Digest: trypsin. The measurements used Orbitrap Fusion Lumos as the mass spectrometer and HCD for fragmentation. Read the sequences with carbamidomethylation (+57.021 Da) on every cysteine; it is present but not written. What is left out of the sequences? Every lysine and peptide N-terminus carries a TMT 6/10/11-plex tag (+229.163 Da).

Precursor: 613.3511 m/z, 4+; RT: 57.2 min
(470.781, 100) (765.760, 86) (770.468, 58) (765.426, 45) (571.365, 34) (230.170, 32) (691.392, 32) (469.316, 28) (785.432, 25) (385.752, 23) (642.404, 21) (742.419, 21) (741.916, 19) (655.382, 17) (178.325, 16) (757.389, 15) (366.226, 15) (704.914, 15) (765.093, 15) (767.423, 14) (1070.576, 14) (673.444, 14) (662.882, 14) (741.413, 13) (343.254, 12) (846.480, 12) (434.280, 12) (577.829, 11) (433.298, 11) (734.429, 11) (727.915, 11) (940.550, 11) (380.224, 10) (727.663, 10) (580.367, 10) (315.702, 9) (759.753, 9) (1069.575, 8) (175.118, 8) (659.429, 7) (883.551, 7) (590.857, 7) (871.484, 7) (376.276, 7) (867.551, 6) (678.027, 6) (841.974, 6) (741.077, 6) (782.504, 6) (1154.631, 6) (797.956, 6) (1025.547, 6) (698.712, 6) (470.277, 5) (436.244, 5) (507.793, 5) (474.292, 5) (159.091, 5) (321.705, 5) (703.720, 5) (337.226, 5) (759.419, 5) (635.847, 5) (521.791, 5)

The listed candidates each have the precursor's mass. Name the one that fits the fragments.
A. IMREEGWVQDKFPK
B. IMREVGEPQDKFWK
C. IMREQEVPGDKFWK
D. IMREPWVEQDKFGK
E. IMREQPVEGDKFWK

D, IMREPWVEQDKFGK. For the b and y ions, the match counts are 6 for A, 8 for B, 7 for C, 17 for D and 7 for E.

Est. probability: 0.99
Labelled peaks: 159.091 (immonium W) | 230.170 (cleaved tag) | 315.702 (b3++) | 343.254 (b1) | 376.276 (y1) | 380.224 (b4++) | 433.298 (y2) | 469.316 (y4++) | 470.277 (y8+++) | 474.292 (b2) | 521.791 (b6++) | 580.367 (y3) | 590.857 (y6++) | 635.847 (b8++) | 655.382 (y7++) | 704.914 (y8++) | 742.419 (b4-NH3) | 757.389 (b10++) | 797.956 (y9++) | 846.480 (y10++) | 1025.547 (b6-NH3)